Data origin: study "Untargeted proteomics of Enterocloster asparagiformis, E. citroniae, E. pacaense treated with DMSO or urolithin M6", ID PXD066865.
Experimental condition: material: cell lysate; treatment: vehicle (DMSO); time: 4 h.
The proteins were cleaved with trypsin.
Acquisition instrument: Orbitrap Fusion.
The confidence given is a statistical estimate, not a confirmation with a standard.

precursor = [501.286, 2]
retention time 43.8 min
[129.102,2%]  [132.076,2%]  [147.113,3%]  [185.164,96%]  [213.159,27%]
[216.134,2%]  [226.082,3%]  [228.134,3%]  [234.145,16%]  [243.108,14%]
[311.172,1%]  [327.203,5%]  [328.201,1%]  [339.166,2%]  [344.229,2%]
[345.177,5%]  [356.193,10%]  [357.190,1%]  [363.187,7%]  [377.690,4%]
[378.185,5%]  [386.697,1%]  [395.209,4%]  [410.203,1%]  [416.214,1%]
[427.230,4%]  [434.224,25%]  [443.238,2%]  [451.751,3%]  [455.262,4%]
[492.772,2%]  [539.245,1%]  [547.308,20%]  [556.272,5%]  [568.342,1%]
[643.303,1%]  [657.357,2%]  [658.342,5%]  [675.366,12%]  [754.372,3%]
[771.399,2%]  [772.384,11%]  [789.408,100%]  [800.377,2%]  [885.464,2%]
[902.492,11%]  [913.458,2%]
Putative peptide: VINQIAESK
P(correct): 0.99
Competing matches: none in contention
Modified residues: none
Chemical formula: C43H76N12O15
Monoisotopic mass: 1000.5553 Da
Explained intensity: 92%
Cleavages seen: 8 of 8
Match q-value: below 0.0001
Protein: Large ribosomal subunit protein uL10 (rplJ, C0DBQ7)
Position in protein: 152-160
Precursor neutral mass: 1000.557 Da
Fragment matches: 129.102 y1-H2O+ | 147.113 y1+ | 185.164 a2+ | 213.159 b2+ | 216.134 y2-H2O+ | 228.134 int. IN | 234.145 y2+ | 243.108 int. NQ | 327.203 b3+ | 345.177 y3-H2O+ | 356.193 int. INQ | 363.187 y3+ | 386.697 y7-NH3++ | 395.209 y7++ | 416.214 y4-H2O+ | 427.230 int. NQIA | 434.224 y4+ | 443.238 y8-NH3++ | 451.751 y8++ | 455.262 b4+ | 492.772 precursor-NH3++ | 547.308 y5+ | 568.342 b5+ | 657.357 y6-H2O+ | 658.342 y6-NH3+ | 675.366 y6+ | 771.399 y7-H2O+ | 772.384 y7-NH3+ | 789.408 y7+ | 885.464 y8-NH3+ | 902.492 y8+